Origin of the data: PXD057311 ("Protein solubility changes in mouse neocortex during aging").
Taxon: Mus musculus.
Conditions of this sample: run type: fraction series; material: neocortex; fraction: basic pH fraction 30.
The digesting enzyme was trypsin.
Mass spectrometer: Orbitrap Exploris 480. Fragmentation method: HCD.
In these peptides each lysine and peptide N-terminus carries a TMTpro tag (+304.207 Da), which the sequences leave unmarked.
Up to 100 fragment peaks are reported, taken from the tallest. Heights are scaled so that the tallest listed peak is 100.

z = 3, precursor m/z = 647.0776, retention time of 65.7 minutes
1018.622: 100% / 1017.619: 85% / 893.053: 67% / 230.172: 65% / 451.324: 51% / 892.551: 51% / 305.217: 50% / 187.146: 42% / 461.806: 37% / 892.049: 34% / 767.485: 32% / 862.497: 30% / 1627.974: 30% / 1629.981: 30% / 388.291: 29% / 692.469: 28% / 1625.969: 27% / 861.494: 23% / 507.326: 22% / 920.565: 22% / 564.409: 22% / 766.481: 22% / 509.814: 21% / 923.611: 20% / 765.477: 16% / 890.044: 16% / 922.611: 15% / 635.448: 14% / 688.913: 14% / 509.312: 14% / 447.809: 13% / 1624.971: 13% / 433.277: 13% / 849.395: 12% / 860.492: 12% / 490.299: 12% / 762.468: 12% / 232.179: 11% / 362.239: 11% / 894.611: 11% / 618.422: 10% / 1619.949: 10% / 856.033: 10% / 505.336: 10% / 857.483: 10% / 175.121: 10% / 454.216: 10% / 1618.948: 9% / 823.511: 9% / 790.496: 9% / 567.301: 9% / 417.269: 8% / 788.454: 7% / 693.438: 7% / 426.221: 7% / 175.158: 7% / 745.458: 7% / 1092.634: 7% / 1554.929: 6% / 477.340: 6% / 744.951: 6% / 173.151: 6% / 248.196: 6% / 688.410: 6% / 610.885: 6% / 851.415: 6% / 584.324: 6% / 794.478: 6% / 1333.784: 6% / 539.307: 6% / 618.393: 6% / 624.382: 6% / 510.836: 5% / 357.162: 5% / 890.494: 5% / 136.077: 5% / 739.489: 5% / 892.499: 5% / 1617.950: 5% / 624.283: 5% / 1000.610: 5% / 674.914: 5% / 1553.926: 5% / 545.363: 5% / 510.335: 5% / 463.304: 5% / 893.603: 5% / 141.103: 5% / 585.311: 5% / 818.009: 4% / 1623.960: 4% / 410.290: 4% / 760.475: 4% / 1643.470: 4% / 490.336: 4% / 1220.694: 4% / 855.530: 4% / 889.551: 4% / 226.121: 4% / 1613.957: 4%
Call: GAGKPPMGALK [near certain, 99%]
Modified residues: only the fixed ones
Molecular formula: C69[13C]21H154N16[15N]6O21S
Precursor error: +10.5 ppm
Matched intensity: 37%
Taxon: Mus musculus
Precursor neutral mass: 1938.211 Da
Order taken from the database: none
Peak assignments:
tag ion 305.217
int PMGA 357.162
b1 362.239
b2 433.277
y1 451.324
int PPMGA 454.216
b4²⁺ 461.806
b3 490.299
y7²⁺ 509.312
b5²⁺ 510.335
b5²⁺ isotope 510.836
y2 564.409
int PPMGAL 567.301
y3-NH3 618.422
b7²⁺ 624.382
y3 635.448
b9²⁺ 688.410
y4 692.469
b10²⁺ 744.951
y9-NH3²⁺ 745.458
y5 823.511
a4 894.611
y6 920.565
b4 922.611
y7 1017.619
y7 isotope 1018.622